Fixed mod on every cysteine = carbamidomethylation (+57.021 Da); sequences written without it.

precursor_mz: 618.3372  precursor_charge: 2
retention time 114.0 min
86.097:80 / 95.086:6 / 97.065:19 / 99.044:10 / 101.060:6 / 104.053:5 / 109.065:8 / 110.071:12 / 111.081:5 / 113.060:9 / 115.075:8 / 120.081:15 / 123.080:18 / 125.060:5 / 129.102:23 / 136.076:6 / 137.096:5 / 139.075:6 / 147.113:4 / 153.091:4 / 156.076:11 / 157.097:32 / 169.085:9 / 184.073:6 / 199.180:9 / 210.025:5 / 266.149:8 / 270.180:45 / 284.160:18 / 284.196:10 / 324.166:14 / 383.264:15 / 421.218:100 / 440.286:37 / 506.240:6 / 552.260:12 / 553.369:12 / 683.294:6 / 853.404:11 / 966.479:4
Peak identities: 156.076 = y1, 324.166 = y3, 421.218 = y4, 552.260 = y5, 683.294 = y6, 853.404 = y8, 966.479 = y9, 157.097 = b1, 270.180 = b2, 383.264 = b3, 440.286 = b4, 553.369 = b5, 129.102 = a1, 266.149 = internal PPA, 284.196 = internal ILG, 86.097 = immonium L/I, 104.053 = immonium M, 110.071 = immonium H
Suggested sequence: [+43.0058]-LILGLMMPPAH, probability 0.99
PTMs: carbamylation on the N-terminus | Theoretical neutral mass: 1234.6566 Da | Explained intensity: 70% | Bonds covered: 9 of 10 | Protein: Annexin A6 (ANXA6, P08133) | Residues: 428-438 | Protein's organism: Homo sapiens | Order not fixed by the main ion series: P9-A10

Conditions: The sample was prepared from Homo sapiens. Sample conditions: material: lung tissue; clinical group: adjacent non-malignant lung tissue; method: nanoLC-MS/MS, Q Exactive Plus, data-dependent, label-free. Fragment ions were generated by HCD.